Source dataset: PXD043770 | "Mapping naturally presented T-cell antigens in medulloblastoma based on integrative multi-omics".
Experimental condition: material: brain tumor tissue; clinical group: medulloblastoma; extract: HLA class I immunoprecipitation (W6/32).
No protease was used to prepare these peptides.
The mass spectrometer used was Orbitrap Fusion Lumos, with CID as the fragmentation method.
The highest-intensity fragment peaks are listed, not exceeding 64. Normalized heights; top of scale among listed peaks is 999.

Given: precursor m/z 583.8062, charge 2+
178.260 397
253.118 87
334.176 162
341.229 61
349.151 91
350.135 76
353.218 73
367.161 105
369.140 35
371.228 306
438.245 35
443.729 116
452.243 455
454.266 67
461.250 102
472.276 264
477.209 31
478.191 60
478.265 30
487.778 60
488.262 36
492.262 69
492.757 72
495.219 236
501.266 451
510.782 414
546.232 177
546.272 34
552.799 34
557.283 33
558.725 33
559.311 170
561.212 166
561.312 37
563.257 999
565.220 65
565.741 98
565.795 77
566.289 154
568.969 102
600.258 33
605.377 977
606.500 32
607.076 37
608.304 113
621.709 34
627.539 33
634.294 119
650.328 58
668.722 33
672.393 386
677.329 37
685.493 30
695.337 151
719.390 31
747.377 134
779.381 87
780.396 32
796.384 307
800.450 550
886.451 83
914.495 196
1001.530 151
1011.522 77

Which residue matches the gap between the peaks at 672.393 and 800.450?
The step is 128.057; glutamine (Q) has residue mass 128.059 and matches it.

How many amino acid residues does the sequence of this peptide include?
10 amino acid residues.

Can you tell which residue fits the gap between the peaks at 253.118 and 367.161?
The spacing of 114.043 matches asparagine (N), whose residue mass is 114.043.

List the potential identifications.
KEITSLQNSF
Conf.: 0.99

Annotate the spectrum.
mz,ion
800.450,b7
501.266,b9^2+
672.393,b6
796.384,y7
371.228,b3
472.276,b4
495.219,y4
914.495,b8
559.311,b5
1001.530,b9
695.337,y6
608.304,y5
367.161,y3
349.151,y3-H2O
253.118,y2
350.135,y3-NH3
353.218,b3-H2O
492.757,b9-NH3^2+
492.262,b9-H2O^2+
454.266,b4-H2O
478.191,y4-NH3
677.329,y6-H2O
477.209,y4-H2O

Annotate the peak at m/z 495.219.
What appears at m/z 495.219 is y4, namely the last 4 residues (QNSF), charge 1+.

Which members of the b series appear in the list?
b3, b4, b5, b6, b7, b8 and b9.

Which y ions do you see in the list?
y2, y3, y4, y5, y6 and y7.